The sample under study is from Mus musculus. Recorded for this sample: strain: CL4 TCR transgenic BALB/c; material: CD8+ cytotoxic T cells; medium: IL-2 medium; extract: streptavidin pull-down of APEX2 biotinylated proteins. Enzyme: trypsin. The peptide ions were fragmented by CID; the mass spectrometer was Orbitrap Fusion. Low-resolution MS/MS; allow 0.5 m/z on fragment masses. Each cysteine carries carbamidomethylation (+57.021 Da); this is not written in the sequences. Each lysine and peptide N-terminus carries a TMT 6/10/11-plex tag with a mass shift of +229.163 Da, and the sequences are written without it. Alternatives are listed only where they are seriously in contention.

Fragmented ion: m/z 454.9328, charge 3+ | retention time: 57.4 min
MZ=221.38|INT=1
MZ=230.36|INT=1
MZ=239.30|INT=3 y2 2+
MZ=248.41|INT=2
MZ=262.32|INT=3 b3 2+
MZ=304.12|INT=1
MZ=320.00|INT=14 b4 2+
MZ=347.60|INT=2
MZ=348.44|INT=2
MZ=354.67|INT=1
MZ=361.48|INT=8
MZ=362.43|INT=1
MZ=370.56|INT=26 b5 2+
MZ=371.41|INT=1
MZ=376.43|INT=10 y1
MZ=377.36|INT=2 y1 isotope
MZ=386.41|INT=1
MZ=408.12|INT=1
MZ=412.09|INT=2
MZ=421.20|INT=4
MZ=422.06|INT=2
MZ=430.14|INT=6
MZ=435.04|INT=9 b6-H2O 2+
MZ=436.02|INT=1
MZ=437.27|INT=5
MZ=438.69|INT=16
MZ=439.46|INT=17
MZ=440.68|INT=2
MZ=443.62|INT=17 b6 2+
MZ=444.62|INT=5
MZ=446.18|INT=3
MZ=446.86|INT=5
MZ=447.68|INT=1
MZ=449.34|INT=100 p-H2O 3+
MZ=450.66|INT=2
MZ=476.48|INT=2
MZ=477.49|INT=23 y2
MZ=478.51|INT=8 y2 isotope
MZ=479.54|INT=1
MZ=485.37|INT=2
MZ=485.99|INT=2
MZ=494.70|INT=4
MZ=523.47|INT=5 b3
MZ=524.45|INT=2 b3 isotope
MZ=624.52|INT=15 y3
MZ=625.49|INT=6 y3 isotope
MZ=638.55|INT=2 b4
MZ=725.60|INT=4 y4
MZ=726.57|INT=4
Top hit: VGHDTFTK - high
Bonds covered: 5 of 7; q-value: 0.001; Source protein: Streptavidin (P22629); Peptide ends: one end was not made by the enzyme; Residues the ladder does not order: V1-H3